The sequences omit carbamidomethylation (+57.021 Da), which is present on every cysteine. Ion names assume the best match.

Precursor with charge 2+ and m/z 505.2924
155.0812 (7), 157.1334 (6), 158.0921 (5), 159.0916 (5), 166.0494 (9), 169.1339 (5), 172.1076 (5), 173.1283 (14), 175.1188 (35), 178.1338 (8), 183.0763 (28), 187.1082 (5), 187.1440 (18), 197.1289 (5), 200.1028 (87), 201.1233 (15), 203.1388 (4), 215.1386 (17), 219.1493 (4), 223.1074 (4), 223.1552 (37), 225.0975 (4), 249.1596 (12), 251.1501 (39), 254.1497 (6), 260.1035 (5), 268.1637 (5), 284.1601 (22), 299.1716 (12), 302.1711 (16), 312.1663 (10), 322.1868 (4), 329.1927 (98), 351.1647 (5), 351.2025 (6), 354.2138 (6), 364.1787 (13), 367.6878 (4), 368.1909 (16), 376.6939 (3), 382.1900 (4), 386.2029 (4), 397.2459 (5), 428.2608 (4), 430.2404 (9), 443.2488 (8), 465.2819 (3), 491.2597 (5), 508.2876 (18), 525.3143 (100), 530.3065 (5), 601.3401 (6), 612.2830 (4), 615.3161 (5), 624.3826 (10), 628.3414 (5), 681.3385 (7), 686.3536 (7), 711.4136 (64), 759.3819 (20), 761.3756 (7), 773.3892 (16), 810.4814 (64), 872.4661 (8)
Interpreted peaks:
y1: 175.1188
y4: 428.2608
y5: 525.3143
y6: 624.3826
y7: 711.4136
y8: 810.4814
b2: 200.1028
b3: 299.1716
b4: 386.2029
y1-NH3: 158.0921
y3-NH3: 354.2138
y5-NH3: 508.2876
b2-NH3: 183.0763
b4-H2O: 368.1909
a2: 172.1076
int. PG: 155.0812
int. VP-CO: 169.1339
int. VS: 187.1082
int. VP: 197.1289
int. VPG: 254.1497
int. SVP: 284.1601
int. VPGP: 351.2025
Call: AQVSVPGPVR (very high, 99%)
Elemental formula: C44H76N14O13 | Calculated mass: 1008.5716 Da | Precursor error: -1.4 ppm | Share of listed intensity explained: 51% | Cleavages seen: 6 of 9 | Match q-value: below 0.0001 | Neutral mass: 1008.570 Da

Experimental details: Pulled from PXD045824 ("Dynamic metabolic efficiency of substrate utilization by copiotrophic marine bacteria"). Species in the dataset: Alteromonas macleodii and Ruegeria pomeroyi DSS-3. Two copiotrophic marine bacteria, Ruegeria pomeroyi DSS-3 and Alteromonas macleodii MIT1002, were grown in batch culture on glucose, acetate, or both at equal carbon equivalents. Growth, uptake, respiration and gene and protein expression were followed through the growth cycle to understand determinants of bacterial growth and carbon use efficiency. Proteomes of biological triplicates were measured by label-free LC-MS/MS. Sample details: strain: DSS-3; material: cells; medium: acetate. For digestion, trypsin was used. Spectra were acquired on Orbitrap Fusion.